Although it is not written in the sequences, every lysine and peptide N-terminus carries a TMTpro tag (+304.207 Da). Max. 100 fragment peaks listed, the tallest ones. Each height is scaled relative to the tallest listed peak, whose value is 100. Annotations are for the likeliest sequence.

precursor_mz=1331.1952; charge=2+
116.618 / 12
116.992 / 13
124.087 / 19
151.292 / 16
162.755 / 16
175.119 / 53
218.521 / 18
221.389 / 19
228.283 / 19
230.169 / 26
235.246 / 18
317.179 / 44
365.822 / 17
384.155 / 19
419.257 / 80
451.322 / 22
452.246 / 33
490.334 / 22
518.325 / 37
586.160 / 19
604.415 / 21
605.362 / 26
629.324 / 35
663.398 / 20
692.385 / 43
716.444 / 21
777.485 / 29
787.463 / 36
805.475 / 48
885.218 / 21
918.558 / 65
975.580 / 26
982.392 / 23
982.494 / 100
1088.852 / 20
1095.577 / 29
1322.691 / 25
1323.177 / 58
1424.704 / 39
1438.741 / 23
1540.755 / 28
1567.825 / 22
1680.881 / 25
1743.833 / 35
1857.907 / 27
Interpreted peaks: 175.119 y1+ | 629.324 y5+ | 982.494 y9+ | 1095.577 y10+ | 1424.704 y13+ | 1743.833 y16+ | 419.257 b1+ | 518.325 b2+ | 605.362 b3+ | 692.385 b4+ | 805.475 b5+ | 918.558 b6+ | 975.580 b7+ | 1438.741 b11+ | 787.463 b5-H2O+ | 490.334 a2+ | 1322.691 precursor-NH3++
Leading candidate: NVSSILGFDSNQLPANAPIEDR
Match confidence: 99%
Modifications: only the fixed ones
Elemental formula: C109[13C]7H186N30[15N]2O39
Calculated monoisotopic mass: 2660.3730 Da
Share of listed intensity explained: 53%
From protein: [Pyruvate dehydrogenase [acetyl-transferring]]-phosphatase 1, mitochondrial (Pdp1, Q3UV70)
Location: 105-126
Protein's organism: Mus musculus
Measured neutral mass: 2660.376 Da

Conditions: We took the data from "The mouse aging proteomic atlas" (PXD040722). The origin of the sample is Mus musculus. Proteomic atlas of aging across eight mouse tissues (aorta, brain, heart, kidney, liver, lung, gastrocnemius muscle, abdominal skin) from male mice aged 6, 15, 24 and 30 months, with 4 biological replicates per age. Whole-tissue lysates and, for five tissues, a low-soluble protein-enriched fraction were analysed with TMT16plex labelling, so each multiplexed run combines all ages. Experimental condition: strain: C57BL/6J; genotype: wild type; mixed in run: ages 6, 15, 24 and 30 months. The proteins were cleaved with trypsin. Mass spectrometer used: Orbitrap Fusion Lumos.